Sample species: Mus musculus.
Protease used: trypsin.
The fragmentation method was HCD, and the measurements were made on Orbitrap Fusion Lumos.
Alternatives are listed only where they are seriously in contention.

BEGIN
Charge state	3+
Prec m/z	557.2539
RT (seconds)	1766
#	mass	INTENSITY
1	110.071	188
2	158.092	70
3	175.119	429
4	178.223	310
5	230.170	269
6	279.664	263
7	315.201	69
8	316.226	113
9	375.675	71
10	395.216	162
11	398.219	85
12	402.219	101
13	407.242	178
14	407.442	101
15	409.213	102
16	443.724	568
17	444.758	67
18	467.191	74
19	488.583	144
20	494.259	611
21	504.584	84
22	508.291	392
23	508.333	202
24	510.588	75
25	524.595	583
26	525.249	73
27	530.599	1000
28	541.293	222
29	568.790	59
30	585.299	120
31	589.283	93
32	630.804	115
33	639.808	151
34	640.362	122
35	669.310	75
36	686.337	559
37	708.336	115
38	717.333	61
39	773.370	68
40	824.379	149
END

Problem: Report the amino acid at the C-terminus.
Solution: Residue: arginine (R).

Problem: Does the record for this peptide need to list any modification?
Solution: Yes. On the peptide: a TMT 6/10/11-plex tag on the N-terminus, carbamidomethylation on C5 and phosphorylation on S6.

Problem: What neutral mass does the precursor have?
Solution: Neutral mass: 1668.740 Da; formula: (m/z − 1.00728) × 3.

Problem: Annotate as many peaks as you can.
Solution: {"Imm-H": 110.071, "y1-NH3": 158.092, "y1": 175.119, "cleaved tag": 230.170, "b3++": 279.664, "b2": 402.219, "b5++": 409.213, "b6-H3PO4++": 443.724, "parent-H3PO4+++": 524.595, "b3-NH3": 541.293, "y4": 589.283, "b9-H3PO4++": 630.804, "b4-NH3": 640.362, "y5-NH3": 669.310, "y5": 686.337}

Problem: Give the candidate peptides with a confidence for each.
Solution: [TMT6plex]-GDRVC[Carbamidomethyl]S[Phospho]PYNHR 99%

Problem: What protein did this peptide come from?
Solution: E3 ubiquitin-protein ligase Topors (Topors, Q80Z37), residues 580 to 590.

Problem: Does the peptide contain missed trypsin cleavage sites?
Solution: 1 missed, following R3.

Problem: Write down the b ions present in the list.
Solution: b2, b3 and b5.